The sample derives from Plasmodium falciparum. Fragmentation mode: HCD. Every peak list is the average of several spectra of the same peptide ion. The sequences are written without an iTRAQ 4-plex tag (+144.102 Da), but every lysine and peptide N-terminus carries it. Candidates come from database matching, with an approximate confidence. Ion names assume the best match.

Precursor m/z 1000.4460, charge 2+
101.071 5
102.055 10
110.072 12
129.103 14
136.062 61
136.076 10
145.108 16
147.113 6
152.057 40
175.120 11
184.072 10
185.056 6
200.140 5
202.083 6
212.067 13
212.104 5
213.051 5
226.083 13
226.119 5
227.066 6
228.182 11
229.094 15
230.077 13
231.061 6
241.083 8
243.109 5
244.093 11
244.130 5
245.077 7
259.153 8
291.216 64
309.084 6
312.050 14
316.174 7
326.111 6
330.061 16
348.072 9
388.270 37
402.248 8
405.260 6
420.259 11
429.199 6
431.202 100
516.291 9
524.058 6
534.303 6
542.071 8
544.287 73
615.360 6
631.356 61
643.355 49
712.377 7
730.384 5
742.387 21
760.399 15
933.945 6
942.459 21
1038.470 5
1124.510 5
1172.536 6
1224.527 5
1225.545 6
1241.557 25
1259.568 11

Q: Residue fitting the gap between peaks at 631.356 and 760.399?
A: The spacing of 129.043 matches glutamate (E), whose residue mass is 129.043.

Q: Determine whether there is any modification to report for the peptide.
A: Yes, report phosphorylation on S7.

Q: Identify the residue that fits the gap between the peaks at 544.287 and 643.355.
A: The match is valine (V): gap 99.068, residue mass 99.068.

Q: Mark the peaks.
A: 102.06 immonium E, 145.11 tag ion, 202.08 int(ND-CO), 212.10 int(PN), 226.08 int(NE-H2O), 227.07 int(DE-H2O), 229.09 int(NN), 230.08 int(ND), 244.09 int(NE), 245.08 int(DE), 291.22 y1, 316.17 b2, 402.25 y2-H2O, 420.26 y2, 431.20 b3, 516.29 y3-H2O, 534.30 y3, 544.29 b4, 615.36 a5, 631.36 y4, 643.36 b5, 712.38 b6-H2O, 730.38 b6, 742.39 y5-H2O, 760.40 y5, 1172.54 y9-H3PO4, 1259.57 y10-H3PO4

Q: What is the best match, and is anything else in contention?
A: GNDLVSS[+79.9663]NNDEPNEK, 95%

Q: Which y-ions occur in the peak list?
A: y1, y2, y3, y4 and y5.